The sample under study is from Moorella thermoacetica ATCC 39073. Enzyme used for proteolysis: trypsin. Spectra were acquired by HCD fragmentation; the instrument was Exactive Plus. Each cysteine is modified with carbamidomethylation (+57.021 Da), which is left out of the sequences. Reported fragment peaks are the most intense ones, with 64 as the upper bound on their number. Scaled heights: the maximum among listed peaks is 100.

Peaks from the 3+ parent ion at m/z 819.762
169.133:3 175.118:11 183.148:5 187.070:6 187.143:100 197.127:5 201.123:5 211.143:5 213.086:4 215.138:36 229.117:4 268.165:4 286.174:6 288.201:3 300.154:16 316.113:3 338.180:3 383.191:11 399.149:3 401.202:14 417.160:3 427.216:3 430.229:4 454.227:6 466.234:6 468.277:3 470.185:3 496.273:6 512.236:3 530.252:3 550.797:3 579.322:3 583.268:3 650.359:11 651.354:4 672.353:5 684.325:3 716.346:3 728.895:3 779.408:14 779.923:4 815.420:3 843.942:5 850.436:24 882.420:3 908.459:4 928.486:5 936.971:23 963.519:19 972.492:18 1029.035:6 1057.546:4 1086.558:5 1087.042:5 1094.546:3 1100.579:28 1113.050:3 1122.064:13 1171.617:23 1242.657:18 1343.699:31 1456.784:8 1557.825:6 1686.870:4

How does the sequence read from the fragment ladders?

Charge 3+ and m/z 819.762 put the neutral mass of the precursor at 2456.264 Da.

Reading from the C-terminal end, the y series starts at water plus a proton (19.018):
y1 175.118: +156.100 = R
y2 338.180: +163.062 = Y
y3 466.234: +128.054 = Q
y4 579.322: +113.088 = L/I
y5 650.359: +71.037 = A
y6 779.408: +129.049 = E
y7 850.436: +71.028 = A
y8 963.519: +113.083 = L/I
y9 1100.579: +137.060 = H
y10 1171.617: +71.038 = A
y11 1242.657: +71.040 = A
y12 1343.699: +101.042 = T
y13 1456.784: +113.085 = L/I
y14 1557.825: +101.041 = T
y15 1686.870: +129.045 = E
Gap between the last y ion and the whole peptide (MH+): 770.40 = a gap (residues unknown)

Starting from a proton (1.007), the b series reads from the N-terminus:
b2 215.138: +214.131 = a gap consistent with L/I + T
b3 286.174: +71.036 = A
b4 401.202: +115.028 = D

Across the two ladders, b 401.202 to the complement of y 1686.870: 370.21 = a gap (residues unknown)

Together the steps give {214.131}AD{370.21}ETLTAAHLAEALQYR, with each open stretch written as its mass. Read L as L or I.

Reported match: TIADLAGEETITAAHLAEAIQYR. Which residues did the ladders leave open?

214.131: TI, 214.132 by calculation
370.21: LAGE, 370.185 by calculation
Whole peptide: calculated 2456.255 Da, measured 2456.264.

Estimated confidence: confident
Peak annotations:
- 187.14: a2
- 215.14: b2
- 1343.70: y12
- 1100.58: y9
- 850.44: y7
- 1171.62: y10
- 936.97: y17++
- 963.52: y8
- 972.49: y18++
- 1242.66: y11
- 300.15: IAD internal
- 779.41: y6
- 401.20: b4
- 1122.06: y21++
- 383.19: b4-H2O
- 650.36: y5
- 175.12: y1
- 1456.78: y13
- 1557.83: y14
- 466.23: y3
- 496.27: b5-H2O
- 187.07: AD internal
- 286.17: b3
- 1029.04: y19++
- 672.35: y12++
- 197.13: b2-H2O
- 201.12: DL-CO internal
- 843.94: y15++
- 268.17: b3-H2O
- 908.46: y16++
- 229.12: DL internal
- 1686.87: y15
- 882.42: b9-H2O
- 338.18: y2
- 579.32: y4
- 550.80: y9++
- 728.90: y13++
- 417.16: GEET internal
- 316.11: GEE internal
- 1113.05: y21-H2O++